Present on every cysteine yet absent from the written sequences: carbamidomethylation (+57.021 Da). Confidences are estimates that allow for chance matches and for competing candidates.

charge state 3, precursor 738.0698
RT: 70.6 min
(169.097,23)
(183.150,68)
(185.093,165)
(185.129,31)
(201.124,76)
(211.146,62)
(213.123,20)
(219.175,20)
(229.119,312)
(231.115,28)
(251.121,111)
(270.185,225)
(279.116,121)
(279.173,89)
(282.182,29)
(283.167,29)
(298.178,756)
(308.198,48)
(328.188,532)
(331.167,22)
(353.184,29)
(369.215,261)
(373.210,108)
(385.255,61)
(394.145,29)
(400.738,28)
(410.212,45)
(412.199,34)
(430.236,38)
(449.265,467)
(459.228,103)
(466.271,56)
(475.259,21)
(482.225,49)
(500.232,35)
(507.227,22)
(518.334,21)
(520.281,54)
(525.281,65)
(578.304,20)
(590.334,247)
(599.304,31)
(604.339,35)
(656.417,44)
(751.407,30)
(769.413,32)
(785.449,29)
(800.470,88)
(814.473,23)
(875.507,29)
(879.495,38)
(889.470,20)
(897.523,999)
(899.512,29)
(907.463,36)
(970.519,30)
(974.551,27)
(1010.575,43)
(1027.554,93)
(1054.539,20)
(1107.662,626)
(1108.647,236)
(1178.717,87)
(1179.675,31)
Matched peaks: b6-H2O²⁺ = 353.184; y3 = 385.255; b3 = 412.199; b4 = 525.281; y6 = 656.417; y7 = 785.449; b8-H2O = 907.463; y9 = 970.519; y10 = 1027.554; b9-H2O = 1054.539
First choice: (+27.99)-VFHLPTTTFIGGQESALPLR
Match probability: 0.35
Measured neutral mass: 2211.188 Da

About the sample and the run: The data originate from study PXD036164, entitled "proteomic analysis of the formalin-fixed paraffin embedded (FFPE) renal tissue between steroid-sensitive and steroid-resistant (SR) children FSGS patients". Biological source: Homo sapiens. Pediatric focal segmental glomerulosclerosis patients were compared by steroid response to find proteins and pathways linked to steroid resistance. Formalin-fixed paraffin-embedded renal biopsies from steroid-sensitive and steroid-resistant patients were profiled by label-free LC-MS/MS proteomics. The sample: material: kidney biopsy, formalin-fixed paraffin-embedded; clinical group: focal segmental glomerulosclerosis (children). Digestion was done with trypsin. Data were collected with HCD fragmentation on Q Exactive HF.